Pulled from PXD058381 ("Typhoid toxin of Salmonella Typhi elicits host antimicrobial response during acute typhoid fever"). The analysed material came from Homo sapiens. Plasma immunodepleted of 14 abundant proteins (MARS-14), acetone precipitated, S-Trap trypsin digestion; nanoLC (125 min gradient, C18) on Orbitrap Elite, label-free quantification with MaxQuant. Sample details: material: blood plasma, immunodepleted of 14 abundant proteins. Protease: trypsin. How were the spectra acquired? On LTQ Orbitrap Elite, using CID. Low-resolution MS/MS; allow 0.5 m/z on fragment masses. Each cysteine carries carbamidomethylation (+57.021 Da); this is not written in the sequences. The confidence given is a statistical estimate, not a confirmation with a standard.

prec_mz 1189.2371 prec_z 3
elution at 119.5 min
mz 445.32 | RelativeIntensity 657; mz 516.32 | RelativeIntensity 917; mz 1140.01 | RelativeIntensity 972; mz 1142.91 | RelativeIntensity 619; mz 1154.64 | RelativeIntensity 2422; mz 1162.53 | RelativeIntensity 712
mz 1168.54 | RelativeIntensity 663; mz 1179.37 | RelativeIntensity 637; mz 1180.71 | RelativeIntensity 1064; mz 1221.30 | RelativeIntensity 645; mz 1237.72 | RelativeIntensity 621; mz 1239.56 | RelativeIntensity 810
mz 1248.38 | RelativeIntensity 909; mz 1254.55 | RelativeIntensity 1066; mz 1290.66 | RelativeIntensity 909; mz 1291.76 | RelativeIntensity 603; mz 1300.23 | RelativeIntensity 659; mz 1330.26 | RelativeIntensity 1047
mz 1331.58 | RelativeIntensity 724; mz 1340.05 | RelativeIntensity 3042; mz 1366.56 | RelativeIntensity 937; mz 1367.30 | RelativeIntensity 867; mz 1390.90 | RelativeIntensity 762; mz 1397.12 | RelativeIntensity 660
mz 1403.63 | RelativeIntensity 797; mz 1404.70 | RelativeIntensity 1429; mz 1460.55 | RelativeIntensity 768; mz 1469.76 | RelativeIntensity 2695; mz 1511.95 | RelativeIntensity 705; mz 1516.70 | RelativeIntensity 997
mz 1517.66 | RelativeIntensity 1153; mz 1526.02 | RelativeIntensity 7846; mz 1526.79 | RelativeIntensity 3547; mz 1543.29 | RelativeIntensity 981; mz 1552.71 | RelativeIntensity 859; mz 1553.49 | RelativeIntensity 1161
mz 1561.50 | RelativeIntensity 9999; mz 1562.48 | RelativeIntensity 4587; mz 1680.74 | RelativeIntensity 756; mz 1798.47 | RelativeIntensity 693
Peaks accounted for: no assignments
Call: none found
Neutral mass: 3564.689 Da